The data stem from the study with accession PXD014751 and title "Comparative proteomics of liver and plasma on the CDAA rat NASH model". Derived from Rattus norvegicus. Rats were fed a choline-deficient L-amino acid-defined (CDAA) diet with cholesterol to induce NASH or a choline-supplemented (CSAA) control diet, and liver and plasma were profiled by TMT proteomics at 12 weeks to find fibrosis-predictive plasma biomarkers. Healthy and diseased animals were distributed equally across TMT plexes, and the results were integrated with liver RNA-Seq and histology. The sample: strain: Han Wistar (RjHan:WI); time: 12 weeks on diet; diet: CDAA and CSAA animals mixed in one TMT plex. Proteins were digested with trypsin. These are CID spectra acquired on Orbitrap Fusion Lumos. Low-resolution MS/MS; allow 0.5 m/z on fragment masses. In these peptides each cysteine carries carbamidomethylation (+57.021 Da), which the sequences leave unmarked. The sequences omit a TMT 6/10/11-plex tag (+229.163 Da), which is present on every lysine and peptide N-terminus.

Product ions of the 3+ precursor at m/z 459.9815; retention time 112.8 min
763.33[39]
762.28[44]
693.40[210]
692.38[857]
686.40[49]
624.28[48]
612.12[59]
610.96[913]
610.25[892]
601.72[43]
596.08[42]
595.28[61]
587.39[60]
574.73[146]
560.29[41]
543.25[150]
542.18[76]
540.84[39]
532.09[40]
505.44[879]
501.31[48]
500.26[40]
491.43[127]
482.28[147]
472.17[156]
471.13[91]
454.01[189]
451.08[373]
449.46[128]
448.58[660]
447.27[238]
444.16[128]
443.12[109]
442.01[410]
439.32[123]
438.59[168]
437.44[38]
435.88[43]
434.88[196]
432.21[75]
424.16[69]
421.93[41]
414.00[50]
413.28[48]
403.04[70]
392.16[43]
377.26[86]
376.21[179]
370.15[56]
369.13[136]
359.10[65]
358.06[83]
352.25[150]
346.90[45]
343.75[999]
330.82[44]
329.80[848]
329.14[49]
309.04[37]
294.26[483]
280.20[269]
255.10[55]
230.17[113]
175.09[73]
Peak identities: 175.09 [y1], 369.13 [y3], 482.28 [y4], 595.28 [y5], 692.38 [y6], 346.90 [y6(2+)], 587.39 [b1], 294.26 [b1(2+)], 686.40 [b2], 343.75 [b2(2+)], 448.58 [b4(2+)], 505.44 [b5(2+)], 454.01 [prec-H2O(3+)], 693.40 [y6 13C]
Best candidate: KVPIIPPR
Posterior probability: 0.99
PTMs: only the fixed ones
Molecular formula: C60[13C]8H118N14[15N]2O13
Calculated mass: 1376.9273 Da
Source protein: Prolargin (Prelp, Q9EQP5)
Species: Rattus norvegicus
Observed mass: 1376.923 Da